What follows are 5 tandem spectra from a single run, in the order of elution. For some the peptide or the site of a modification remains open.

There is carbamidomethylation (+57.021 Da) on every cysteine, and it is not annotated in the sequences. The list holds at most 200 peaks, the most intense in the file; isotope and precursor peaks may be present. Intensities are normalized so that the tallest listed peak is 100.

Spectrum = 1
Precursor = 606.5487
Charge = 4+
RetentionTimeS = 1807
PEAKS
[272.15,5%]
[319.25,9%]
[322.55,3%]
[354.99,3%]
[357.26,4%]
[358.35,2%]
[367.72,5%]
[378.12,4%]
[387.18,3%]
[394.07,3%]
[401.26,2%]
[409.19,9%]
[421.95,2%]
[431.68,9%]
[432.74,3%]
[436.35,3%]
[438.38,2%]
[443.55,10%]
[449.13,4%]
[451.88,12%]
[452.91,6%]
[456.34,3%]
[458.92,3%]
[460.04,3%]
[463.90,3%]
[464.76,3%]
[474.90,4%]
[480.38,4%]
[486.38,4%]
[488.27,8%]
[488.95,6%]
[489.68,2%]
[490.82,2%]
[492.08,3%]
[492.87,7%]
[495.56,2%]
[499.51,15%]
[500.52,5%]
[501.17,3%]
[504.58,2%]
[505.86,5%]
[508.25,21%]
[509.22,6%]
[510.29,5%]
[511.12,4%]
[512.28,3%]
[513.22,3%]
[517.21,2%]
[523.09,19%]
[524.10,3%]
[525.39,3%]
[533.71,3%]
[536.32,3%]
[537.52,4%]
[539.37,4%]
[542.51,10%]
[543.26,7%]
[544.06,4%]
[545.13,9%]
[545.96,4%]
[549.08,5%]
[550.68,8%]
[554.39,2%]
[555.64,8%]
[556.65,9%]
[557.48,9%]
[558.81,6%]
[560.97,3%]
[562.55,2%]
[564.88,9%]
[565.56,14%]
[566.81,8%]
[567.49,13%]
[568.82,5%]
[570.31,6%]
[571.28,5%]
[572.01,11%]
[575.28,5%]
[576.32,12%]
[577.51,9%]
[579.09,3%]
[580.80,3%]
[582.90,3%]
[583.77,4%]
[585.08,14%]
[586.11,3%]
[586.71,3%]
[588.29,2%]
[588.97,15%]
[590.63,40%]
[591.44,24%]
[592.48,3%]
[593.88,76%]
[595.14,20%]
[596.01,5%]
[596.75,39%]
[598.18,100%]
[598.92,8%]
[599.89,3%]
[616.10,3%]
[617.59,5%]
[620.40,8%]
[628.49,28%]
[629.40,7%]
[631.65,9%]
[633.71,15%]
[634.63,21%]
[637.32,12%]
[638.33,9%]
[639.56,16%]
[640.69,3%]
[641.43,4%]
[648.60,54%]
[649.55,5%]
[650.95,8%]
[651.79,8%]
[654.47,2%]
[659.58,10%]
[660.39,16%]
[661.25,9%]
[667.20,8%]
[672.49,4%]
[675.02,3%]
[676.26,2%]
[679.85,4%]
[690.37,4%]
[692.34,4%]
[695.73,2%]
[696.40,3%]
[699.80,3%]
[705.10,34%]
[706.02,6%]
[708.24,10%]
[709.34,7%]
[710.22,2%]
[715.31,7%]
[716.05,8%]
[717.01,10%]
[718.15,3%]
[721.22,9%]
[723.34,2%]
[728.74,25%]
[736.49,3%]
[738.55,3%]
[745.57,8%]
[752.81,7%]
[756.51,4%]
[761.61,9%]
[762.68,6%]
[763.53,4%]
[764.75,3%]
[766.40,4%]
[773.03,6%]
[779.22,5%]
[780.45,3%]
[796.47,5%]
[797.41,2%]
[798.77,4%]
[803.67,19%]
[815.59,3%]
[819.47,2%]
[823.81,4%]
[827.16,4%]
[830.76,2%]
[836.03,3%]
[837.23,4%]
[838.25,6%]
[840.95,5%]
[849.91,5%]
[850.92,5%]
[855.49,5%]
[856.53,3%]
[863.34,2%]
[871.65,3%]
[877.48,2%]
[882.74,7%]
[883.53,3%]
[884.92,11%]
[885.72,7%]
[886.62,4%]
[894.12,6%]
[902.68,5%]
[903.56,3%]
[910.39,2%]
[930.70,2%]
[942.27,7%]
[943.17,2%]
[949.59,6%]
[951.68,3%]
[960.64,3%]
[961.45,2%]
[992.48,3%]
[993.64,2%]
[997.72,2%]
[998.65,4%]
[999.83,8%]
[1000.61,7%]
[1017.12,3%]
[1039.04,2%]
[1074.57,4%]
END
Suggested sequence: QLFHPEQLISGKEDAANNYAR with a sodium ion in place of a proton (+21.982 Da); the site is not settled
ID confidence: fairly confident, 90%
Other contenders: none in contention
Assigned peaks: 319.25 (y5^2), 409.19 (y3), 451.88 (b7^2), 523.09 (y4), 524.10 (y4 iso1), 564.88 (b9^2), 576.32 (y10^2), 637.32 (y5), 648.60 (y12^2), 705.10 (y13^2), 708.24 (y6), 761.61 (y14^2)

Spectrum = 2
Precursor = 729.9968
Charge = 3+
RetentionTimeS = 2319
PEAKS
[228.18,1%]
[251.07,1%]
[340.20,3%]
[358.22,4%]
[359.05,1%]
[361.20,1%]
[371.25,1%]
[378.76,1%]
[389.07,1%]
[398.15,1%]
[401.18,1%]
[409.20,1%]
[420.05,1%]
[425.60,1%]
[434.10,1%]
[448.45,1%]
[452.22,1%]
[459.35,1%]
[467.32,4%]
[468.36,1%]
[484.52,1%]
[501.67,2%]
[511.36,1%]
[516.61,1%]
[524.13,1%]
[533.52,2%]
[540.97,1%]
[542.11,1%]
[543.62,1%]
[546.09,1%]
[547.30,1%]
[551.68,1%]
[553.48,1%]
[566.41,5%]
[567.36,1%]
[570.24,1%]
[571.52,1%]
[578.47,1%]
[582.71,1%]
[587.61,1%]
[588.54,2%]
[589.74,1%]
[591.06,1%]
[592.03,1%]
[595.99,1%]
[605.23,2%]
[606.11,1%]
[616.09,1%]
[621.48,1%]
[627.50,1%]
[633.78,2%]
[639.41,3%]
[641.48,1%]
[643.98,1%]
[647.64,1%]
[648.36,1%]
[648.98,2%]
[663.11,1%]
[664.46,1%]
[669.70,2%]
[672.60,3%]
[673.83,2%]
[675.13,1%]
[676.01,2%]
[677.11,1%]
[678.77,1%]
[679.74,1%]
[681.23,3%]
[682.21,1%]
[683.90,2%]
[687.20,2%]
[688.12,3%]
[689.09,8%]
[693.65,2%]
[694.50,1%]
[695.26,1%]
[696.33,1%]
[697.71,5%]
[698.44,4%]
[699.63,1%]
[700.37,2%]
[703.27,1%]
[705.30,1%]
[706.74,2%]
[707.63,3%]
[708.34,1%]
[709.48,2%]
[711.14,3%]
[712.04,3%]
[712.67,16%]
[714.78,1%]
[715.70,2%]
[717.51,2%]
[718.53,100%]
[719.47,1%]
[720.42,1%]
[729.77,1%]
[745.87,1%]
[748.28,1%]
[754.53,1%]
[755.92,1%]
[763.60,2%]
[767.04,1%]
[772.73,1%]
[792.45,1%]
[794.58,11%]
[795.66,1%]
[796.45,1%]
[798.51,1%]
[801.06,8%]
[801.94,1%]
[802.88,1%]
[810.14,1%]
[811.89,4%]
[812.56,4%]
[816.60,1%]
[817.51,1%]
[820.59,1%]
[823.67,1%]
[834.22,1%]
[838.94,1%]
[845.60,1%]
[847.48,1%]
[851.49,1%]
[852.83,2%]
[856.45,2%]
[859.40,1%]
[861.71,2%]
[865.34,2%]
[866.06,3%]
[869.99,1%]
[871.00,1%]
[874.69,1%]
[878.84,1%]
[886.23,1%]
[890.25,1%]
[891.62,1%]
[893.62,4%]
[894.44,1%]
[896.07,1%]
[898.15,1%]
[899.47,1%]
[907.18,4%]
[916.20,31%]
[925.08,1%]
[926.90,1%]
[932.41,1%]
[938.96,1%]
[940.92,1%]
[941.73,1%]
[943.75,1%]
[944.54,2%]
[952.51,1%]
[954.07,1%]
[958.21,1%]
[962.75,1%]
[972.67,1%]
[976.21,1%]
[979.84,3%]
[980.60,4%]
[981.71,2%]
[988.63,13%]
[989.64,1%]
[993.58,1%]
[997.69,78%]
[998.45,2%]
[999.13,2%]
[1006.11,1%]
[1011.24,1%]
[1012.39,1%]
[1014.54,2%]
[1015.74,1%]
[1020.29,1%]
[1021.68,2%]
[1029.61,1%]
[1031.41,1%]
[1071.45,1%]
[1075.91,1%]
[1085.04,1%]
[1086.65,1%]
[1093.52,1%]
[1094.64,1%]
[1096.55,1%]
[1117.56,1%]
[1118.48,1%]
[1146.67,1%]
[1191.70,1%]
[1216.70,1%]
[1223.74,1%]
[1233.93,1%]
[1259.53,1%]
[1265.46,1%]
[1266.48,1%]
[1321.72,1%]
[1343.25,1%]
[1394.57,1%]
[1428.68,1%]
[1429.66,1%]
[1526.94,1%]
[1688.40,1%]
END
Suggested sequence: GHYTEGAELIDSVLDVCCK + a sodium ion in place of a proton (+21.982 Da) (site open)
ID confidence: fairly confident, 90%
Other contenders: none in contention
Assigned peaks: 340.20 (b3-H2O), 358.22 (b3), 359.05 (b3 iso1), 467.32 (y3), 468.36 (y3 iso1), 566.41 (y4), 567.36 (y4 iso1), 605.23 (b11^2), 639.41 (b12-H2O^2), 672.60 (y11^2), 681.23 (y5), 682.21 (y5 iso1), 689.09 (b13-H2O^2), 763.60 (y13-H2O^2), 794.58 (y6), 795.66 (y6 iso1), 801.06 (y14^2), 811.89 (b15^2), 861.71 (b16^2), 893.62 (y7), 894.44 (y7 iso1), 907.18 (y16-H2O^2), 916.20 (y16^2), 980.60 (y8), 981.71 (y8 iso1), 988.63 (y17-H2O^2), 997.69 (y17^2)

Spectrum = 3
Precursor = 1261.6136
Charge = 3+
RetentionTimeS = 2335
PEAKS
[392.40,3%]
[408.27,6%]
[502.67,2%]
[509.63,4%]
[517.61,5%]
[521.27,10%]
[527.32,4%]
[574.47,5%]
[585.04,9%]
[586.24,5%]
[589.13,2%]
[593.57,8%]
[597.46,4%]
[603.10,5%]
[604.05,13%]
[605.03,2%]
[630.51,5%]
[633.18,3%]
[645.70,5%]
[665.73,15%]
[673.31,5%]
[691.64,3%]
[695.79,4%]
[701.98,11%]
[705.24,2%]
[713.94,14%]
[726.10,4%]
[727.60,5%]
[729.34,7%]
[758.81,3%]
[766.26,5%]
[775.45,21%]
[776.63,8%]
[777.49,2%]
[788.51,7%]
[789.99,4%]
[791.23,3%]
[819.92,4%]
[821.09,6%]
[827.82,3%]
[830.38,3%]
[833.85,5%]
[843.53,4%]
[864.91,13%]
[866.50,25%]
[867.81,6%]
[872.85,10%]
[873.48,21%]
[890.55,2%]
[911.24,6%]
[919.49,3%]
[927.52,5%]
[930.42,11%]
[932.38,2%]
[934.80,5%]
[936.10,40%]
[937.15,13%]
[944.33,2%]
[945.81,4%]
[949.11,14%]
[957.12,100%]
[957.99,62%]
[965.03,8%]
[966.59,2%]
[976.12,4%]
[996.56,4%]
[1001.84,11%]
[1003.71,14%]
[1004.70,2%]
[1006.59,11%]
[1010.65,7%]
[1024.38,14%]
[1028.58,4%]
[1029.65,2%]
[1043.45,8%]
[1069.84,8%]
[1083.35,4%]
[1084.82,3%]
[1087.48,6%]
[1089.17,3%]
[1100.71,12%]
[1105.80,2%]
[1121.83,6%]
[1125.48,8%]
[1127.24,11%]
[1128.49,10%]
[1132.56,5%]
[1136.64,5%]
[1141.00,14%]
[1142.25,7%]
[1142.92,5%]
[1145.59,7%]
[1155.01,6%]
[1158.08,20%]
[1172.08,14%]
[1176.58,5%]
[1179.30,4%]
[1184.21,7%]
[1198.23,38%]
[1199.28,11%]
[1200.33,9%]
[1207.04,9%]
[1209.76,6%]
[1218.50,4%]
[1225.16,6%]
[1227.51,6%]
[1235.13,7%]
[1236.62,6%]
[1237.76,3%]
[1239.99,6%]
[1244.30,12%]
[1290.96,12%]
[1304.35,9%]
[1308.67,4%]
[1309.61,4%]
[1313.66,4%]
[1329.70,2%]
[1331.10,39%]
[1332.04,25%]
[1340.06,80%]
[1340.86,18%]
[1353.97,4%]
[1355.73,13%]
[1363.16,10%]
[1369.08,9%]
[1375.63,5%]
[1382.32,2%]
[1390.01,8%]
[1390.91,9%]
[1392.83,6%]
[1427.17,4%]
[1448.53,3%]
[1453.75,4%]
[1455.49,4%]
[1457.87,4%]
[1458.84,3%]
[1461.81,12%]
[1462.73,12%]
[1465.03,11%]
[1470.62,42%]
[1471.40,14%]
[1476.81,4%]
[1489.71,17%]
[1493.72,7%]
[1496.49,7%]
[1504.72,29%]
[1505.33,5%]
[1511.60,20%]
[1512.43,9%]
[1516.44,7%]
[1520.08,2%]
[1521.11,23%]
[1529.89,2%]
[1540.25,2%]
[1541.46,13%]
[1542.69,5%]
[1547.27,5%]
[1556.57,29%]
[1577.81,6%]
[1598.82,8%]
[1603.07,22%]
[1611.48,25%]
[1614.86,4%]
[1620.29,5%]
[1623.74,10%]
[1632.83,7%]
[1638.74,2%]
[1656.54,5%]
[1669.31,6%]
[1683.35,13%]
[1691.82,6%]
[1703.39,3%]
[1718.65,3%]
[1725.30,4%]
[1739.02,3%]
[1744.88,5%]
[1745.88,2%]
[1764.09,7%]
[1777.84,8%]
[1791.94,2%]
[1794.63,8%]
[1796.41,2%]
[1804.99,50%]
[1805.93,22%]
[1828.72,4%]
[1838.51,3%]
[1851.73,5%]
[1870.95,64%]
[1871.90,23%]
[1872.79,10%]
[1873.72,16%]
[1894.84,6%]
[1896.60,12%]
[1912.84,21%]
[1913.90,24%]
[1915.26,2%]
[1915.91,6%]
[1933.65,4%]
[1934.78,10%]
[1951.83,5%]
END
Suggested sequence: GSITSVQAVYVPADDITDPAPATTFSHLDATTVLDR with a calcium ion in place of two protons (+37.947 Da); the site is not settled
ID confidence: tentative, 40%
Other contenders: another sequence or form (tentative, 60%)
Assigned peaks: 673.31 (b7), 775.45 (y7), 776.63 (y7 iso1), 843.53 (b9), 890.55 (y8), 936.10 (b18^2), 957.12 (y18^2), 1003.71 (y9), 1004.70 (y9 iso1), 1006.59 (b10), 1198.23 (y22^2), 1290.96 (y24^2), 1331.10 (y25-H2O^2 or y25-NH3^2), 1340.06 (y25^2), 1390.91 (b27^2), 1461.81 (y27-H2O^2), 1470.62 (y27^2), 1504.72 (b29^2), 1598.82 (b16-H2O), 1744.88 (y16), 1745.88 (y16 iso1), 1804.99 (b35^2), 1870.95 (b18), 1871.90 (b18 iso1), 1912.84 (y18), 1913.90 (y18 iso1)

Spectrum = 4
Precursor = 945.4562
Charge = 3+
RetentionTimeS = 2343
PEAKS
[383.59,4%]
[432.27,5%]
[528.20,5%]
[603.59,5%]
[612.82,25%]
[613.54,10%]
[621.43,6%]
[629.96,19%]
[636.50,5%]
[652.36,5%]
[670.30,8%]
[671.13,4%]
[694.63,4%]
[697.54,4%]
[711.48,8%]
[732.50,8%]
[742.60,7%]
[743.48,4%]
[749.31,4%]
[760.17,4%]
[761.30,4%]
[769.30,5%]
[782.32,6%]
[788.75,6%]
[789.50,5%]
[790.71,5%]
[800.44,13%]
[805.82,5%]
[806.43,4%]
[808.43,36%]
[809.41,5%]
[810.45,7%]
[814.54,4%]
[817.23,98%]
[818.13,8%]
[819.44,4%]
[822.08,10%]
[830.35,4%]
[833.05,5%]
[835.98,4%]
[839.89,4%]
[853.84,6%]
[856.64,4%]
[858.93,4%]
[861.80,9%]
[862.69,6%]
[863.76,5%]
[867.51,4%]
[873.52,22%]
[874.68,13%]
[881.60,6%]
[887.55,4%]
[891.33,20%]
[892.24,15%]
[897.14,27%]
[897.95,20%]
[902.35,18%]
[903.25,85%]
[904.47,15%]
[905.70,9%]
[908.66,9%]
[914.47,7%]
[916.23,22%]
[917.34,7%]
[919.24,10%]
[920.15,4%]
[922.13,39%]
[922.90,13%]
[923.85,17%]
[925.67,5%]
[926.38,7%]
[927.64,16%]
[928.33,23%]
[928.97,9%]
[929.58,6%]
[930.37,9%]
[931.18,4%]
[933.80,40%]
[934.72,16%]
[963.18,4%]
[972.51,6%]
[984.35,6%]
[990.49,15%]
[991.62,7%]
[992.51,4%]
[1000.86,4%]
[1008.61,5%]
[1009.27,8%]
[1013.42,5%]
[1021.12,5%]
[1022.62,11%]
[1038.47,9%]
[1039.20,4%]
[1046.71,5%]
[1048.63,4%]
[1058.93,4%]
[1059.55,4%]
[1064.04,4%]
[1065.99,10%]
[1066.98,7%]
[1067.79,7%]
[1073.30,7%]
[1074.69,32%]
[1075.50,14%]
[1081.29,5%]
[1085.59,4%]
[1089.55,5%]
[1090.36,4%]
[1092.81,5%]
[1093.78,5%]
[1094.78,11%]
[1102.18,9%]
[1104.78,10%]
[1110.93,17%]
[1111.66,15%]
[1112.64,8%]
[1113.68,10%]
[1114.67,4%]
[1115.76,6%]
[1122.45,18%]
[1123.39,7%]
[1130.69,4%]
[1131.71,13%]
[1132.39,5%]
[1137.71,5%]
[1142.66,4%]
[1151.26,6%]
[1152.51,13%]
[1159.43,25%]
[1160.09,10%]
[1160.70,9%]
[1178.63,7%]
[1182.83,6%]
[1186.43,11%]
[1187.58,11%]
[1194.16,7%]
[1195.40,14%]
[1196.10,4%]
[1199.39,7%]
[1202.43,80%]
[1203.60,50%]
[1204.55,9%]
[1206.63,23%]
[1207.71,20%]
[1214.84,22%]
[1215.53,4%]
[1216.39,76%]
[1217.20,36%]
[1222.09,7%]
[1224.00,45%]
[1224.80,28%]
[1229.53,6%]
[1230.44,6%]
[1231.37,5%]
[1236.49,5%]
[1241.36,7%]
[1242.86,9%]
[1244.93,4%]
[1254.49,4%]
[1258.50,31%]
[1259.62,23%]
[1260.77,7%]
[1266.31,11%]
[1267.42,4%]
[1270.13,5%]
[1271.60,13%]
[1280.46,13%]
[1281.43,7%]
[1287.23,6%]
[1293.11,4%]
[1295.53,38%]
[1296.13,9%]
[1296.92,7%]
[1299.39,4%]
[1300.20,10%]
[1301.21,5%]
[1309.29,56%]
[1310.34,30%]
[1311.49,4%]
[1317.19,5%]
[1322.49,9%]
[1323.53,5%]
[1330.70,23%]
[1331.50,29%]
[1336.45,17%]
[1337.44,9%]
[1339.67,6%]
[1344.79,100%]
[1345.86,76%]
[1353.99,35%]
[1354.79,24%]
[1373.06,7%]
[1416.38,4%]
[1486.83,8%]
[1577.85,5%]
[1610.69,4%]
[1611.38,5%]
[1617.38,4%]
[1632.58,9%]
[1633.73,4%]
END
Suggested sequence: unidentified

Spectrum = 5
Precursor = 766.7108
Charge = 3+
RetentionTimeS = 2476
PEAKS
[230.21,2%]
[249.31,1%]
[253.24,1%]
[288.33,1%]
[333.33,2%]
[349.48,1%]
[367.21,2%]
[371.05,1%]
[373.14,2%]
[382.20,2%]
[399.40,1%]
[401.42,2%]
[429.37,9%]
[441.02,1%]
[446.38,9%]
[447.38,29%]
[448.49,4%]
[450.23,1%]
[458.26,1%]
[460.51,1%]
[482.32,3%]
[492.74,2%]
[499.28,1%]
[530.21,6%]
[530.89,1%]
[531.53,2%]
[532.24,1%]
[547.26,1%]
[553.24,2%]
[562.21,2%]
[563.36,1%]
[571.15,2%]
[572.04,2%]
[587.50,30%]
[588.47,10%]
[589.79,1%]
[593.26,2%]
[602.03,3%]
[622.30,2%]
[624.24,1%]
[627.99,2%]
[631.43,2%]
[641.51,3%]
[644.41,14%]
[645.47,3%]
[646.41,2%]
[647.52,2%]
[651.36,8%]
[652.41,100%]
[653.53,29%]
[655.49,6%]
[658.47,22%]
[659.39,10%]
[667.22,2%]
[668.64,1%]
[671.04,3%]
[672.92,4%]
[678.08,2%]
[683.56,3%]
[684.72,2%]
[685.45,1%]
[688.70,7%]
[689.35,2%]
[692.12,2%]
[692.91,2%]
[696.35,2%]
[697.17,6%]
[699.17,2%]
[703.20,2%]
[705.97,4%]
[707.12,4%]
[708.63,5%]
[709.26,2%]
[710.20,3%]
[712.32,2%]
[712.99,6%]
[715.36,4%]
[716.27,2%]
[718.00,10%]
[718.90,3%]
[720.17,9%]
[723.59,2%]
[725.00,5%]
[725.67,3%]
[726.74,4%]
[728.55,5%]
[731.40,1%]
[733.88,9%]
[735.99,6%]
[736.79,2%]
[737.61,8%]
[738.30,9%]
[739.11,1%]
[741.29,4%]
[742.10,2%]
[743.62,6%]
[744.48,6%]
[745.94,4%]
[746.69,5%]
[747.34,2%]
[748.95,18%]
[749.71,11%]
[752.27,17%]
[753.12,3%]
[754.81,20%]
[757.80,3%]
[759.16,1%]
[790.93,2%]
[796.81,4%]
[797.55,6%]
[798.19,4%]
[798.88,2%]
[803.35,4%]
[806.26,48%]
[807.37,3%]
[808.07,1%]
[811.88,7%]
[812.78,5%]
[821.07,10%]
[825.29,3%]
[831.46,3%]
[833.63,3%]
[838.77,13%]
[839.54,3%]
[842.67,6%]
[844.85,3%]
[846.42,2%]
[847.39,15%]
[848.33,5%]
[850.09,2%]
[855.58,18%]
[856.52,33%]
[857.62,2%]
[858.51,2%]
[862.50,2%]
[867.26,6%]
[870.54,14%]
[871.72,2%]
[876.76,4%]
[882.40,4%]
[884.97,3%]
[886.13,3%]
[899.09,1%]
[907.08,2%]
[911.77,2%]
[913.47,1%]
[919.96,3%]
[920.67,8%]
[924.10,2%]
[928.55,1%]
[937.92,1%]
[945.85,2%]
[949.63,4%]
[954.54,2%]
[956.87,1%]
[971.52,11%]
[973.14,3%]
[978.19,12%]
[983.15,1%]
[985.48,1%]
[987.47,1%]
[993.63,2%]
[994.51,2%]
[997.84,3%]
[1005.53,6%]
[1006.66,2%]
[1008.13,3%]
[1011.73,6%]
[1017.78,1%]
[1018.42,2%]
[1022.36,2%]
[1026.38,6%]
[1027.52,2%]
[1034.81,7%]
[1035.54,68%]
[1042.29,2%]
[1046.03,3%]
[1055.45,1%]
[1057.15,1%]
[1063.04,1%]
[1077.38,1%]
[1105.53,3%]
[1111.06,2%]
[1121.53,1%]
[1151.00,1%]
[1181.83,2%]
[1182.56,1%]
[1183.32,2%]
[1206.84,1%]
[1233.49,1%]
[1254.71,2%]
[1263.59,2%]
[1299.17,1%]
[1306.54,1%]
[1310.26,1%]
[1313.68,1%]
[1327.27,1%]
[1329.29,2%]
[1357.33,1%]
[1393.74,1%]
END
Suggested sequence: TQDDEVGDGTTSVTVLAGELLR with a sodium ion in place of a proton (+21.982 Da); the site is not settled
ID confidence: tentative, 40%
Other contenders: another sequence or form (tentative, 60%)
Assigned peaks: 530.21 (y4), 587.50 (y5), 588.47 (y5 iso1), 658.47 (y6), 659.39 (y6 iso1), 806.26 (y16^2), 821.07 (b16^2), 855.58 (y17^2), 856.52 (b17^2), 870.54 (y8), 871.72 (y8 iso1), 882.40 (b8), 971.52 (y9)

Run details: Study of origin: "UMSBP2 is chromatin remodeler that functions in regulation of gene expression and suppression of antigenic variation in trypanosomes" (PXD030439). Organism: Trypanosoma brucei. Sample details: material: cell lysate; treatment: affinity pull-down with TbUMSBP2 bait; extract: high-salt eluate, SDS-PAGE gel band, tryptic digest. Digestion was done with trypsin. Instrument: LTQ Orbitrap, CID. Low-resolution MS/MS; allow 0.5 m/z on fragment masses.